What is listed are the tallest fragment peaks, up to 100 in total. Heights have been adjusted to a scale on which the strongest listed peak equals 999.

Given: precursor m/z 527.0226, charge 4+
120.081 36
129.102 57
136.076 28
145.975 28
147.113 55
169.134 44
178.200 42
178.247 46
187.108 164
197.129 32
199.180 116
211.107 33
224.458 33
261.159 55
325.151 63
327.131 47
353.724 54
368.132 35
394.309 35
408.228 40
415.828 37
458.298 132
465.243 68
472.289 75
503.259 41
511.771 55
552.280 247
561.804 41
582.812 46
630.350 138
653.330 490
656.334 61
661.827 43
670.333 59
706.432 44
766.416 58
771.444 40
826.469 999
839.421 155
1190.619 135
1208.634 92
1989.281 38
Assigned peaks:
147.11	y1
261.16	y2
408.23	y3
465.24	y4
552.28	y5
653.33	y6
766.42	y7
511.77	b10^2+
1208.63	b12
670.33	b13^2+
129.10	y1-H2O
503.26	b10-NH3^2+
1190.62	b12-H2O
661.83	b13-NH3^2+
327.13	internal PDN
120.08	Imm-F
Assignment: KGEGPVKPDNVSMITSGFNK 0.90
Modified residues: none
Precursor mass error: -0.5 ppm
Bond coverage: 9 of 19
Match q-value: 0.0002
Protein: Activator of 90 kDa heat shock protein ATPase homolog 1 (LOC113505311, A0A7E5WT38)
Species: Trichoplusia ni
Measured neutral mass: 2104.061 Da

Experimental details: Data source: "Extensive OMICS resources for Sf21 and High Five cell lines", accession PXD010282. The study covers Spodoptera frugiperda and Trichoplusia ni. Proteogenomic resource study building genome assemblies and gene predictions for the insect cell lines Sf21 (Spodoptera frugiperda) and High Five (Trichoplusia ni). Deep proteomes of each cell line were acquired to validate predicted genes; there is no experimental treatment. Digestion: trypsin. Note that fragments of known charge are reported as if singly charged.